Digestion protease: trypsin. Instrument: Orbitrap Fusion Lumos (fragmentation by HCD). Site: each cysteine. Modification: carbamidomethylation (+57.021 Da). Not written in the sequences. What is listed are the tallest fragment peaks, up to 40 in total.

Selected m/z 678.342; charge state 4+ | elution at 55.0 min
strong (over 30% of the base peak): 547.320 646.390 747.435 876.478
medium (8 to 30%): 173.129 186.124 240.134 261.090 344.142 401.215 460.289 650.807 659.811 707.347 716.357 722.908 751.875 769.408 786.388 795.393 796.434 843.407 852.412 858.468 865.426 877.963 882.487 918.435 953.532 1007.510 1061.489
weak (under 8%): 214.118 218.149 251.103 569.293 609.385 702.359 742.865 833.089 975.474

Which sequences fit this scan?
EKSELKMEIDDLASNMETVSK[+114.0429]AK
Est. probability: 0.90
Close rivals: none found

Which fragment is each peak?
[(218.149, "y2"), (460.289, "y3"), (547.320, "y4"), (646.390, "y5"), (747.435, "y6"), (876.478, "y7"), (1007.510, "y8"), (975.474, "b8"), (659.811, "b11++"), (716.357, "b12++"), (751.875, "b13++"), (795.393, "b14++"), (852.412, "b15++"), (858.468, "y7-H2O"), (240.134, "b2-H2O"), (569.293, "b5-H2O"), (650.807, "b11-H2O++"), (707.347, "b12-H2O++"), (742.865, "b13-H2O++"), (786.388, "b14-H2O++"), (843.407, "b15-H2O++"), (261.090, "internal ME"), (401.215, "internal SK[+114.0429]A")]

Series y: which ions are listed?
y2, y3, y4, y5, y6, y7 and y8.

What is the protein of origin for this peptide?
Myosin-4 (Myh4, Q5SX39), residues 1224 to 1246.